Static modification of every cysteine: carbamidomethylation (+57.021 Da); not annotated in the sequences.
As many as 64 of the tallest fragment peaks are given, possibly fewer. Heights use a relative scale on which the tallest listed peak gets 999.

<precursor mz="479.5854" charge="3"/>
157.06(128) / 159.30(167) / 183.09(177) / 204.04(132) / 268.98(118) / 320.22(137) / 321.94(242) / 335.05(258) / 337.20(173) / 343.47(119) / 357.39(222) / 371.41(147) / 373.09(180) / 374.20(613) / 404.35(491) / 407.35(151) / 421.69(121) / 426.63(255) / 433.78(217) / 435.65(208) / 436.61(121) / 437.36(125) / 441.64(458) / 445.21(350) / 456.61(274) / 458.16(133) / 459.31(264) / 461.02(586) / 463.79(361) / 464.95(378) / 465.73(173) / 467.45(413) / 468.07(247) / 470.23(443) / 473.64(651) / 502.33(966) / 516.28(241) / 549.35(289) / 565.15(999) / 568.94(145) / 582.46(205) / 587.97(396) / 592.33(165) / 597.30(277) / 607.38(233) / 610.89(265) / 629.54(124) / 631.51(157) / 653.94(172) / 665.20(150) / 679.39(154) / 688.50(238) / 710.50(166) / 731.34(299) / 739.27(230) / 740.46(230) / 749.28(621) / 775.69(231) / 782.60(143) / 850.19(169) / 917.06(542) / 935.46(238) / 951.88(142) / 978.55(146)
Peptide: SRYTGPSWKQAR (0.99)
PTMs: none
Share of listed intensity explained: 34%
Cleavages seen: 7 of 11
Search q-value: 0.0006
Protein match: Small ribosomal subunit protein uS4 (rpsD, A0A2T5IR70)
Protein's organism: Trichococcus patagoniensis
Observed mass: 1435.734 Da
Peaks accounted for:
  565.15 b5
  502.33 y4
  473.64 parent-H2O+++
  749.28 b7
  374.20 y3
  464.95 y8++
  597.30 y10++
  459.31 b8-H2O++
  468.07 b8++
  935.46 b8
  688.50 y5
  407.35 b3
  204.04 b3++
  157.06 y1-H2O

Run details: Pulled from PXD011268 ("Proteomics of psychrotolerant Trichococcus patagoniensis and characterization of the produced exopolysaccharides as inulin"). The sample was obtained from Trichococcus patagoniensis. Experimental condition: strain: DSM 18806T; material: cells; treatment: growth at 30 °C; extract: French press lysate, in-gel tryptic digest; fraction: gel slice d. Digested with trypsin. The measurements used LTQ Orbitrap as the mass spectrometer and CID for fragmentation. Expect fragment mass errors of up to 0.5 m/z.